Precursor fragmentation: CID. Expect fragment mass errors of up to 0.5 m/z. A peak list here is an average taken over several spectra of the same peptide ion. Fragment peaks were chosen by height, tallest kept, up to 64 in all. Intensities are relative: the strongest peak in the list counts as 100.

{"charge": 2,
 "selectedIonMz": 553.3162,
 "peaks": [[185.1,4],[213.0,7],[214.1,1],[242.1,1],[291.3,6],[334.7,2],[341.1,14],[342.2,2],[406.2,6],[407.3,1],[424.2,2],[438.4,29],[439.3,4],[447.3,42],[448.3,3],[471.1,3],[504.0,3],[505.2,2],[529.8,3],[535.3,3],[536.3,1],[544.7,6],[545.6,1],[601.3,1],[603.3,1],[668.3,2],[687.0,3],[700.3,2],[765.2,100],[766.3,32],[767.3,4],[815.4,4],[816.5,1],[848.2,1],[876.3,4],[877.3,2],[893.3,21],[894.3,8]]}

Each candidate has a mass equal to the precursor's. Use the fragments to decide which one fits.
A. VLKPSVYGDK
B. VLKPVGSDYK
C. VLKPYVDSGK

The answer is VLKPYVDSGK, option C.

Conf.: 99%
Explained peaks: 185.1: a2, 213.0: b2, 291.3: y3, 334.7: y6++, 341.1: b3, 406.2: y4, 407.3: y4 isotope, 438.4: b4, 439.3: b4 isotope, 447.3: y8++, 601.3: b5, 700.3: b6, 765.2: y7, 766.3: y7 isotope, 815.4: b7, 816.5: b7 isotope, 876.3: y8-NH3, 877.3: y8-NH3 isotope, 893.3: y8, 894.3: y8 isotope